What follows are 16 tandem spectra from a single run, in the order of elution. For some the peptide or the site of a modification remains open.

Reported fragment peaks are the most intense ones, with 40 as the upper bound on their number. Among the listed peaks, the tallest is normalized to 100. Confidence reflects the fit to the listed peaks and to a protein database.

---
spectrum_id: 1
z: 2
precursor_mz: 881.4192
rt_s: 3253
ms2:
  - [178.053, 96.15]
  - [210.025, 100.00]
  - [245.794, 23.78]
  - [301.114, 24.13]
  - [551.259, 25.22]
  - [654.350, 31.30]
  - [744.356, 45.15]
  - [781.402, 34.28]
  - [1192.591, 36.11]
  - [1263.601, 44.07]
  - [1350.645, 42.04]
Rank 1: SSVHSAAQQGFSAEAQR picked at isotope +1
Assignment confidence: 90%
Also possible: none
Theoretical neutral mass: 1759.8238 Da
Explained intensity: 38%
Cleavages seen: 4 of 16
From protein: Methyltransferase type 11 domain-containing protein (PA0558, Q9I5X8)
Peak identities:
551.259: b6-H2O
744.356: y14 2+
1192.591: y11
1263.601: y12
1350.645: y13

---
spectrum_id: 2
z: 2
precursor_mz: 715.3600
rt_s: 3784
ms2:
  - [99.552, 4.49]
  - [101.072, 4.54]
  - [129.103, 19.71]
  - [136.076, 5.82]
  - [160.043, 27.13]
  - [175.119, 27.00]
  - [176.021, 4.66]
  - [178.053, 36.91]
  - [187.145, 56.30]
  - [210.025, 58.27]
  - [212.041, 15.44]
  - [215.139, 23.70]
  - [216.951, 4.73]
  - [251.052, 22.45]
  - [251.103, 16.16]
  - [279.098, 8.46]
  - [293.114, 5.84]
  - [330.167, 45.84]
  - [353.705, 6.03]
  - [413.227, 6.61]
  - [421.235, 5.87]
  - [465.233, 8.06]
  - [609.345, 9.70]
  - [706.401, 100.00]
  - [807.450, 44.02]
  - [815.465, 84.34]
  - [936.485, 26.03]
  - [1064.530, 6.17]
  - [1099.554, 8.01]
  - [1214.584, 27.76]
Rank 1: TLDYETPPVTHR picked at isotope +1
Assignment confidence: 99%
Also possible: none
Theoretical neutral mass: 1427.7045 Da
Explained intensity: 58%
Cleavages seen: 8 of 11
From protein: UPF0246 protein PA3539 (PA3539, Q9HY72)
Peak identities:
136.076: imm. Y
175.119: y1
187.145: a2
215.139: b2
251.103: internal DY-CO
279.098: internal DY
293.114: internal YE
330.167: b3
353.705: y6 2+
413.227: y3
609.345: y5
706.401: y6
807.450: y7
936.485: y8
1099.554: y9
1214.584: y10

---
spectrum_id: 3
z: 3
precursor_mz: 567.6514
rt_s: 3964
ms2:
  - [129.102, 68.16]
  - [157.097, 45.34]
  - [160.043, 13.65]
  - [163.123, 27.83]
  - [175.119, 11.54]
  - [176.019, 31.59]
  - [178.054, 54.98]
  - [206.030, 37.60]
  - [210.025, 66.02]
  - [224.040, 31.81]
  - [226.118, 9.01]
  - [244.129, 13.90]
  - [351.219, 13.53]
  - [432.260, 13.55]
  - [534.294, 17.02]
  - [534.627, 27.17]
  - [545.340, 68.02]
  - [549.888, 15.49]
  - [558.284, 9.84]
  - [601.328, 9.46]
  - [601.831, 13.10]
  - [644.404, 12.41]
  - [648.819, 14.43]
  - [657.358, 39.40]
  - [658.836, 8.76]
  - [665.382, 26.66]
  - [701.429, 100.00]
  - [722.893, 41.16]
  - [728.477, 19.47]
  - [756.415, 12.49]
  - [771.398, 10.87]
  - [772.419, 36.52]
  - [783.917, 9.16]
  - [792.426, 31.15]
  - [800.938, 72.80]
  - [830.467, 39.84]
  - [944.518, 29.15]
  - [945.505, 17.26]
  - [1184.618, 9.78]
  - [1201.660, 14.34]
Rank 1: VGVDKGTVNEGVLREK picked at isotope +1
Assignment confidence: 99%
Also possible: none
Theoretical neutral mass: 1698.9264 Da
Explained intensity: 66%
Cleavages seen: 12 of 15
From protein: Probable binding protein component of ABC transporter (PA2204, Q9I1R3)
Peak identities:
129.102: a2
157.097: b2
244.129: internal DK
351.219: y6 2+
432.260: y3
534.294: y15 3+
534.627: y15 3+ isotope
545.340: y4
601.328: y11 2+
601.831: y11 2+ isotope
644.404: y5
657.358: b7
665.382: y12 2+
701.429: y6
722.893: y13 2+
756.415: b8
772.419: y14 2+
792.426: y15-NH3 2+
800.938: y15 2+
830.467: y7
944.518: y8
1184.618: y11-NH3
1201.660: y11

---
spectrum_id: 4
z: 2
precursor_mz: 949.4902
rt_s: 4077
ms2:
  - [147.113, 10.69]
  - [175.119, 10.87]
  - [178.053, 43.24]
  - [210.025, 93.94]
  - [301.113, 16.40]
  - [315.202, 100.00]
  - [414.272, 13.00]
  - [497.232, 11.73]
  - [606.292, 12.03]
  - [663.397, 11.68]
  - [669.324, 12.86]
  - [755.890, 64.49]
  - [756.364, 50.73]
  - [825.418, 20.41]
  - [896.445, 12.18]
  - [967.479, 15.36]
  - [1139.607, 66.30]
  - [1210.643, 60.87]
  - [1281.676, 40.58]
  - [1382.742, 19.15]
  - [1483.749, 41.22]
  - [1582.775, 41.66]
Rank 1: IGDGATTAAGSTITHEVPAK picked at isotope +1
Assignment confidence: 90%
Also possible: none
Theoretical neutral mass: 1895.9589 Da
Explained intensity: 51%
Cleavages seen: 7 of 19
From protein: Bifunctional protein GlmU (glmU, Q9HT22)
Peak identities:
147.113: y1
301.113: internal GDGA
315.202: y3
414.272: y4
497.232: b6-H2O
669.324: b8-H2O
1139.607: y11
1210.643: y12
1281.676: y13
1382.742: y14
1582.775: b17

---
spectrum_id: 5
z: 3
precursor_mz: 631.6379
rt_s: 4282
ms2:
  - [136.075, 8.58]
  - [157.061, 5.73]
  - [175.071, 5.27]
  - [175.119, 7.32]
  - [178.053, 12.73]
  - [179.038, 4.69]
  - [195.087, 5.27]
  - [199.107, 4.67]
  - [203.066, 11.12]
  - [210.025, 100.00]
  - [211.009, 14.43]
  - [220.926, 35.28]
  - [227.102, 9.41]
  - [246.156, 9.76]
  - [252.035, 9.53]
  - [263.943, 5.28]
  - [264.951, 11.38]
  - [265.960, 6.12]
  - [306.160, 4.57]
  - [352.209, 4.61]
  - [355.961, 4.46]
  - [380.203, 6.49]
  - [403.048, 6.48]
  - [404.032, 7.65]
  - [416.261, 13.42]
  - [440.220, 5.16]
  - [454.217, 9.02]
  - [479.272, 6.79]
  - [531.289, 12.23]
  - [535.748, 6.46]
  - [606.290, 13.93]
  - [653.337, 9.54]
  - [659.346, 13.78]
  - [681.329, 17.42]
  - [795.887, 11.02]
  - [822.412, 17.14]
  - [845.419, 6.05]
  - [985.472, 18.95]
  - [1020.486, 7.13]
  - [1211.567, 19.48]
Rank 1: SDVGKGHPEYYQDVAAR picked at isotope +1
Assignment confidence: 99%
Also possible: none
Theoretical neutral mass: 1890.8860 Da
Explained intensity: 48%
Cleavages seen: 10 of 16
From protein: Cysteine synthase B (PA0399, Q9I6A1)
Peak identities:
136.075: imm. Y
175.071: a2
175.119: y1
195.087: internal GH
199.107: internal PE-CO
203.066: b2
227.102: internal PE
246.156: y2
380.203: internal GKGH
416.261: y4
454.217: b9 2+
531.289: y5
535.748: b10 2+
606.290: y10 2+
653.337: a7
659.346: y6
681.329: b7
795.887: y14 2+
822.412: y7
845.419: y15 2+
985.472: y8
1211.567: y10

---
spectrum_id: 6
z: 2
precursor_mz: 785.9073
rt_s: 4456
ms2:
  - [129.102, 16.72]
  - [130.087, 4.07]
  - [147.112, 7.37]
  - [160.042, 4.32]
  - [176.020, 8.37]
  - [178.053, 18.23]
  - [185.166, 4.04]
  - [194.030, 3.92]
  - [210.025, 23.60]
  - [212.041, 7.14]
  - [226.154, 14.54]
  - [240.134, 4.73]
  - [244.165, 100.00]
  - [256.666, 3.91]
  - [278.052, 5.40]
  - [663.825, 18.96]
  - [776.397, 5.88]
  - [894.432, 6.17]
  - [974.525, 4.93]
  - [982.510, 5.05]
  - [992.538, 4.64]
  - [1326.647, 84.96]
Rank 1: VLEAFRHEQTDPK picked at isotope +1
Assignment confidence: 90%
Also possible: none
Theoretical neutral mass: 1568.7947 Da
Explained intensity: 73%
Cleavages seen: 3 of 12
From protein: glutaryl-CoA dehydrogenase (ETF) (gcdH, Q9I671)
Peak identities:
129.102: y1-H2O
130.087: y1-NH3
147.112: y1
185.166: a2
226.154: y2-H2O
244.165: y2
663.825: b11 2+
776.397: precursor-H2O 2+
982.510: b8
1326.647: b11

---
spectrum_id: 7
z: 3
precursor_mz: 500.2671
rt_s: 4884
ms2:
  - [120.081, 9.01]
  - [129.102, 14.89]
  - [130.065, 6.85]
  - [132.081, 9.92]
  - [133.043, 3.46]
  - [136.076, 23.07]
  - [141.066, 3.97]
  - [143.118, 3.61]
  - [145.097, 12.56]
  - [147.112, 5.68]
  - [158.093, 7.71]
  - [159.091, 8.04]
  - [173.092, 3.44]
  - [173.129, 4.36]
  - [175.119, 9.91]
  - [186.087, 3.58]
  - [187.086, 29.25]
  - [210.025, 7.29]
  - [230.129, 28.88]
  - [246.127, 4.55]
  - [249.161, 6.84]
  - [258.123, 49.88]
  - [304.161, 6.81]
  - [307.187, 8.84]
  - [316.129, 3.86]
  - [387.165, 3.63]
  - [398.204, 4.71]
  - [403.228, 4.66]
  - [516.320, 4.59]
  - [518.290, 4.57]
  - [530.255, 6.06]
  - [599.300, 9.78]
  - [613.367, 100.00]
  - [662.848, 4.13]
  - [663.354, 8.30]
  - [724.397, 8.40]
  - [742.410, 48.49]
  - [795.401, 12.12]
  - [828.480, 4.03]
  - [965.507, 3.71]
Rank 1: TAC[Carbamidomethyl]IEKYIGKEGK picked at isotope +2
Assignment confidence: 20%
Also possible: NAFTVGLPEHGVEK picked at isotope +1 (10%)
The fragments do not clearly separate these candidates.
Peak identities (best match):
129.102: y1-H2O
133.043: imm. C(cam)
136.076: imm. Y
145.097: a2
147.112: y1
173.092: b2
307.187: y6-H2O 2+
518.290: y5
613.367: y6-H2O
662.848: y11 2+
663.354: y11 2+ isotope

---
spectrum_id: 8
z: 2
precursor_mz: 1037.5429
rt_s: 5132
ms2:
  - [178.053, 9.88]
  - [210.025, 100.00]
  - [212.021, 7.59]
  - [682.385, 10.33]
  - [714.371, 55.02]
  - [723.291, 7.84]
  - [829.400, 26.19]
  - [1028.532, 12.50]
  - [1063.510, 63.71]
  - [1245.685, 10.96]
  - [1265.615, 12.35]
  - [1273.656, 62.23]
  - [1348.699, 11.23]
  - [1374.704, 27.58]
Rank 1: IASITDVTPIPHN[Deamidated]GC[Carbamidomethyl]RPPK
Assignment confidence: 90%
Also possible: none
Theoretical neutral mass: 2073.0677 Da
Explained intensity: 64%
Cleavages seen: 5 of 18
From protein: Small ribosomal subunit protein uS11 (rpsK, Q9HWF8)
Peak identities:
682.385: b7-H2O
714.371: y6
829.400: y7
1028.532: precursor-H2O 2+
1063.510: y9
1245.685: b12
1273.656: y11
1374.704: y12

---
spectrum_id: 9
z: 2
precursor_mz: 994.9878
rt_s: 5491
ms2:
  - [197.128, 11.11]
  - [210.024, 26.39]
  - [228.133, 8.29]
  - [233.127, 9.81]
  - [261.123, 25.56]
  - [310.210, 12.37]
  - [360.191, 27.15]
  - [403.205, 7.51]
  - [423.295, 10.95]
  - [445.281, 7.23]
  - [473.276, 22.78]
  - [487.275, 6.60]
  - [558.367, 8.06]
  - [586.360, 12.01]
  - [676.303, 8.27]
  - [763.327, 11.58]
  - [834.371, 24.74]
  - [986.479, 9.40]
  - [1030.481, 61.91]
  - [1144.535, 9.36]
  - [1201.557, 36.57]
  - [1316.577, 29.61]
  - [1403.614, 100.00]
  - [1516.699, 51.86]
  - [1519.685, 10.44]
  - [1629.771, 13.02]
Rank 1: YPVLLSN[Deamidated]GNPVASGSEGNGR
Assignment confidence: 99%
Also possible: none
Theoretical neutral mass: 1987.9599 Da
Explained intensity: 91%
Cleavages seen: 12 of 19
From protein: Aminopeptidase N (pepN, Q9HZC5)
Peak identities:
197.128: internal PV
233.127: a2
261.123: b2
310.210: internal PVL
360.191: b3
403.205: y4
423.295: internal PVLL
445.281: a4
473.276: b4
558.367: a5
586.360: b5
676.303: y7
763.327: y8
834.371: y9
986.479: precursor-NH3 2+
1030.481: y11
1144.535: y12
1201.557: y13
1316.577: y14
1403.614: y15
1516.699: y16
1629.771: y17

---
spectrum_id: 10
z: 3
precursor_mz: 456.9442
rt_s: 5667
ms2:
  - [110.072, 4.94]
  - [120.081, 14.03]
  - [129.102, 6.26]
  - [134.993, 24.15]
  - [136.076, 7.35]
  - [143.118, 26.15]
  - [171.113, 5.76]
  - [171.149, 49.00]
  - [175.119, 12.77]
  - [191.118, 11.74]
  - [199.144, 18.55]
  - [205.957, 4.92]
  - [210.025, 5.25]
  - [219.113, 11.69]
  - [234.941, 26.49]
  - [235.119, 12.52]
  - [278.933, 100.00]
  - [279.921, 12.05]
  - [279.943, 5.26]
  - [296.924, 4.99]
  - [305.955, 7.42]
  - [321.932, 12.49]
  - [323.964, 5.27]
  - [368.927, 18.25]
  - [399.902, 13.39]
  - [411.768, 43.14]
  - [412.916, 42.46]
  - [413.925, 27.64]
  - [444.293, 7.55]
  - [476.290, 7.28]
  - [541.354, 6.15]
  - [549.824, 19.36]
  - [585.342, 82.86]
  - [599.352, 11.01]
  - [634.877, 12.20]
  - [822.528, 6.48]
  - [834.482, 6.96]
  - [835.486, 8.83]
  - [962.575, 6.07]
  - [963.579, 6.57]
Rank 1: VVAFEPLAPIRR picked at isotope +1
Assignment confidence: 99%
Also possible: none
Theoretical neutral mass: 1366.8085 Da
Explained intensity: 38%
Cleavages seen: 7 of 11
From protein: AMB antimetabolite synthetase AmbE (ambE, Q9I1H3)
Peak identities:
120.081: imm. F
171.149: a2
175.119: y1
199.144: b2
411.768: y7 2+
476.290: y8 2+
541.354: y4
549.824: y9 2+
585.342: y10 2+
634.877: y11 2+
822.528: y7

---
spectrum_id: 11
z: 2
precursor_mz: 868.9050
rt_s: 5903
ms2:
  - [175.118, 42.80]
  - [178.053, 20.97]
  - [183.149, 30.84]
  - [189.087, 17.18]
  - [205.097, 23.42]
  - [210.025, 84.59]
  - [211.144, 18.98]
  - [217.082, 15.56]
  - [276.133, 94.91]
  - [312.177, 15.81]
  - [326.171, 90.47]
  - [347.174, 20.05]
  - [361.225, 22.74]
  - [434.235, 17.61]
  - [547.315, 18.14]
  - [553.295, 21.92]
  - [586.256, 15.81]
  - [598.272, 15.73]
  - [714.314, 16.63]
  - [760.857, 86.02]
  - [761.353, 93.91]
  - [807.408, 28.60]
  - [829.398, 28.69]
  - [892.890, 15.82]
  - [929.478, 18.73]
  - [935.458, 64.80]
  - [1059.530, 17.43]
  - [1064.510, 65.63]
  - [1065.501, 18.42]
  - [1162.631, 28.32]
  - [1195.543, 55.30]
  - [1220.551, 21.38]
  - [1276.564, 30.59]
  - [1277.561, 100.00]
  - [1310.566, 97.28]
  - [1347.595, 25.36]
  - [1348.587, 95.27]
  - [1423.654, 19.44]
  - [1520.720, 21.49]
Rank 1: FGAIAGC[Carbamidomethyl]MVTEGMVHR picked at isotope +1
Assignment confidence: 90%
Also possible: none
Theoretical neutral mass: 1734.8004 Da
Explained intensity: 30%
Cleavages seen: 7 of 15
From protein: Translation initiation factor IF-2 (infB, Q9HV55)
Peak identities:
175.118: y1
205.097: b2
276.133: b3
312.177: y2
829.398: y7
1276.564: y11
1277.561: y11 isotope
1347.595: y12
1348.587: y12 isotope

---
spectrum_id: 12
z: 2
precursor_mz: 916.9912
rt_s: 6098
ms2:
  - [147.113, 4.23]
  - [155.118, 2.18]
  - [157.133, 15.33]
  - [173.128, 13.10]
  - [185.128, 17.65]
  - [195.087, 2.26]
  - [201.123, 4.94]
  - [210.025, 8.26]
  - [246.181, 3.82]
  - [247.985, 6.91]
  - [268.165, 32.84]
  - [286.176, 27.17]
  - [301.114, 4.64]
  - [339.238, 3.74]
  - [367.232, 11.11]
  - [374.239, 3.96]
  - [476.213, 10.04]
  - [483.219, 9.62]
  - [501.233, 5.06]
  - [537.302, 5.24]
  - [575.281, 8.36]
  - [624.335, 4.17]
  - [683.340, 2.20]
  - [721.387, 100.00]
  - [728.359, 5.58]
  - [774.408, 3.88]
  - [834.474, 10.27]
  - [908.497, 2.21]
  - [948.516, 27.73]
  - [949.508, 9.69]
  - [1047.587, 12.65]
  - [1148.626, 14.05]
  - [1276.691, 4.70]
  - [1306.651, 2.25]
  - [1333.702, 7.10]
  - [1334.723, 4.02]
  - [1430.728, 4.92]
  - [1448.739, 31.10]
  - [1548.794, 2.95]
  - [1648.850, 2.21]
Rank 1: AITVN[Deamidated]GQTVNIPSYQVK
Assignment confidence: 99%
Also possible: none
Theoretical neutral mass: 1831.9680 Da
Explained intensity: 85%
Cleavages seen: 15 of 16
From protein: Small ribosomal subunit protein uS4 (rpsD, O52759)
Peak identities:
147.113: y1
157.133: a2
173.128: internal TV-CO
185.128: b2
201.123: internal TV
246.181: y2
268.165: b3-H2O
286.176: b3
301.114: internal N[Deamidated]GQ
367.232: b4-H2O
374.239: y3
476.213: internal PSYQ
537.302: y4
575.281: internal PSYQV
624.335: y5
721.387: y6
774.408: y14 2+
834.474: y7
948.516: y8
1047.587: y9
1148.626: y10
1276.691: y11
1333.702: y12
1430.728: y13-H2O
1448.739: y13
1648.850: y15

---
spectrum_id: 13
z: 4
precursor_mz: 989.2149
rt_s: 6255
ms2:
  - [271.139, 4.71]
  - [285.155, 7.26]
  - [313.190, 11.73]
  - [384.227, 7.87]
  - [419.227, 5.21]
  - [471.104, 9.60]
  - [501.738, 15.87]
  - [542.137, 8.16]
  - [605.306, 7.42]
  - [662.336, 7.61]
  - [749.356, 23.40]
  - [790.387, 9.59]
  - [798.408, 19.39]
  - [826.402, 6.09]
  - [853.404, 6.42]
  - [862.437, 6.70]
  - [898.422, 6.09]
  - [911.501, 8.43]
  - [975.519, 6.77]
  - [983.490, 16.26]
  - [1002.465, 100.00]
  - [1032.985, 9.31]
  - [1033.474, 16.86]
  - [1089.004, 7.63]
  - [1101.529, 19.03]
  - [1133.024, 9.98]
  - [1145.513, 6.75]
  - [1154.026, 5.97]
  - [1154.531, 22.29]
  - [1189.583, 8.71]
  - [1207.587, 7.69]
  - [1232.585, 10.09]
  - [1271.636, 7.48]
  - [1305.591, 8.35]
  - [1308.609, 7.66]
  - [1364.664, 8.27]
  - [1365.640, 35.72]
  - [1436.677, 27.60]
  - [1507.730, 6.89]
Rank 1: AAVAAGGTQALYDWNGVNQGNAN[Deamidated]GNHQAVVPDGQLC[Carbamidomethyl]GAGK picked at isotope +2
Assignment confidence: 50%
Also possible: AAVAAGGTQALYDWNGVNQGNANGN[Deamidated]HQAVVPDGQLC[Carbamidomethyl]GAGK picked at isotope +2 (10%); AAVAAGGTQALYDWNGVNQGN[Deamidated]ANGNHQAVVPDGQLC[Carbamidomethyl]GAGK picked at isotope +2 (10%); AAVAAGGTQALYDWN[Deamidated]GVNQGNANGNHQAVVPDGQLC[Carbamidomethyl]GAGK picked at isotope +2 (5%)
Peak identities (best match):
271.139: internal NGV
313.190: b4
384.227: b5
501.738: y10 2+
605.306: y6
790.387: y8
798.408: b10
911.501: b11
1002.465: y10
1032.985: y21 2+
1101.529: y11
1145.513: y23-NH3 2+
1154.026: y23 2+
1154.531: y23 2+ isotope
1189.583: b13
1271.636: y13

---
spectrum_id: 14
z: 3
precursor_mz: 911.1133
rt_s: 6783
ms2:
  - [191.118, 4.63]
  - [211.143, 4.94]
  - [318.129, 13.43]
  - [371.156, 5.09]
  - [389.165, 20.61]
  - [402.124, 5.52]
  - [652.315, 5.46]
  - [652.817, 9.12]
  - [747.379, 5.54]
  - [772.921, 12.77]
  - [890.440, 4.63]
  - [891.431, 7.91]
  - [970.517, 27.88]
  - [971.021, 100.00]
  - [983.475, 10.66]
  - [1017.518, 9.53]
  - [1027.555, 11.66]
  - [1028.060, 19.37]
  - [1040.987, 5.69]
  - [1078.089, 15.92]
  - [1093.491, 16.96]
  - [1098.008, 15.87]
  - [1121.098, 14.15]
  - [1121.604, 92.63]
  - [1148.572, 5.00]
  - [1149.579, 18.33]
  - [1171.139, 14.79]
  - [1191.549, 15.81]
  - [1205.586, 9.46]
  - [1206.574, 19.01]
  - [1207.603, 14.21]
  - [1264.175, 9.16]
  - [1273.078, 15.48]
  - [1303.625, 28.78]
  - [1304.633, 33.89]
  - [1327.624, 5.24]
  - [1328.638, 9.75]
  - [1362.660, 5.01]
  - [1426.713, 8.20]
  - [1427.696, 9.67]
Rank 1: AFAGVTTHEGQVEVPIFDNDQDIAR picked at isotope +2
Assignment confidence: 60%
Also possible: none
Peak identities:
191.118: a2
652.315: y11 2+
652.817: y11 2+ isotope
1093.491: y9
1206.574: y10
1303.625: y11
1304.633: y11 isotope
1327.624: b13
1328.638: b13 isotope

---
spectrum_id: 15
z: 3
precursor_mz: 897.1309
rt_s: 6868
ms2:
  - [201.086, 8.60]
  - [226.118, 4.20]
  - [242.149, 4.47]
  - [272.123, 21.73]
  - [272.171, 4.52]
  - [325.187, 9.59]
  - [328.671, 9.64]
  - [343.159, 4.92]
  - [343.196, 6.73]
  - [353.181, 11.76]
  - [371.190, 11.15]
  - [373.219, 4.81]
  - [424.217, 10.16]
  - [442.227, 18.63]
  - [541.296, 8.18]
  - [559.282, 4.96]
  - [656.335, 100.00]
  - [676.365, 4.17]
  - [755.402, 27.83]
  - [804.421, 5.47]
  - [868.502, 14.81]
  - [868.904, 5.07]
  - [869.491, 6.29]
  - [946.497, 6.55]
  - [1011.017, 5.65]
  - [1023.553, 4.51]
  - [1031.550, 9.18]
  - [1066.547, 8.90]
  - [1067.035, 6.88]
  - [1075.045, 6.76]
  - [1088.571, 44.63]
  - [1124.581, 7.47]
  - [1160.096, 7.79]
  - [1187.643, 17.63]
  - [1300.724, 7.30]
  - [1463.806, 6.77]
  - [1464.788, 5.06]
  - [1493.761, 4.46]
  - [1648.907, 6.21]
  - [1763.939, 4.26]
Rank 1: EAAVAVQEGAN[Deamidated]GKYLVGYLVPGETPR
Assignment confidence: 95%
Also possible: none
Theoretical neutral mass: 2688.3759 Da
Explained intensity: 81%
Cleavages seen: 18 of 25
From protein: PvdL (pvdL, Q9I157)
Peak identities:
201.086: b2
242.149: internal AAV
272.123: b3
272.171: y2
328.671: y6 2+
343.196: a4
353.181: b4-H2O
371.190: b4
373.219: y3
424.217: b5-H2O
442.227: b5
541.296: b6
559.282: y5
656.335: y6
755.402: y7
946.497: y18 2+
1011.017: y19 2+
1031.550: y9
1075.045: y20 2+
1088.571: y10
1124.581: y21 2+
1160.096: y22 2+
1187.643: y11
1300.724: y12
1648.907: y15
1763.939: y16

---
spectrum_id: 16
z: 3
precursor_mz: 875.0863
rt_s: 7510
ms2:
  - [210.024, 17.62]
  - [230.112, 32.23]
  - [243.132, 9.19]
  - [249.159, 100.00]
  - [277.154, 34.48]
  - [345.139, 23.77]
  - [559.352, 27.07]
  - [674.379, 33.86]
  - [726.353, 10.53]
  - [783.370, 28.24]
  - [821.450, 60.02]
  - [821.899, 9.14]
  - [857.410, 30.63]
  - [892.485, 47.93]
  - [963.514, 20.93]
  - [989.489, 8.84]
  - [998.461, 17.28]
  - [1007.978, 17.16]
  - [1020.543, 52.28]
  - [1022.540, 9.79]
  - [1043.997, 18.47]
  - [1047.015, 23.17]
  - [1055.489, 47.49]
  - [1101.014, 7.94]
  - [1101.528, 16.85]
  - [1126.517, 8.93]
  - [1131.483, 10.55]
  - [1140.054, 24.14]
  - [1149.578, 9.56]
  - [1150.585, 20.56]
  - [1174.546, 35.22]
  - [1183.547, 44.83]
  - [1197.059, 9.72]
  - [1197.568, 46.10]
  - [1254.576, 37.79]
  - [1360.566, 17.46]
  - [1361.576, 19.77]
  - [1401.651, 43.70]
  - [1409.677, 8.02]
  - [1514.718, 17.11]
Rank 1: TQDWDAGRLDSDLEGAAFDTLAVR picked at isotope +1
Assignment confidence: 90%
Also possible: none
Theoretical neutral mass: 2621.2358 Da
Explained intensity: 40%
Cleavages seen: 10 of 23
From protein: O-succinylhomoserine sulfhydrylase (metZ, P55218)
Peak identities:
230.112: b2
345.139: b3
559.352: y5
674.379: y6
821.450: y7
892.485: y8
963.514: y9
1020.543: y10
1149.578: y11
1150.585: y11 isotope
1197.059: y22 2+
1197.568: y22 2+ isotope
1360.566: b12
1361.576: b12 isotope

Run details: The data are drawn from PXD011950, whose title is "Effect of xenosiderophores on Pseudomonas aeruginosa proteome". The sample material stems from Pseudomonas aeruginosa PAO1. Conditions of this sample: strain: PAO1; material: cell lysate; medium: iron-starvation medium. The protease here was trypsin. The spectra were recorded on Q Exactive.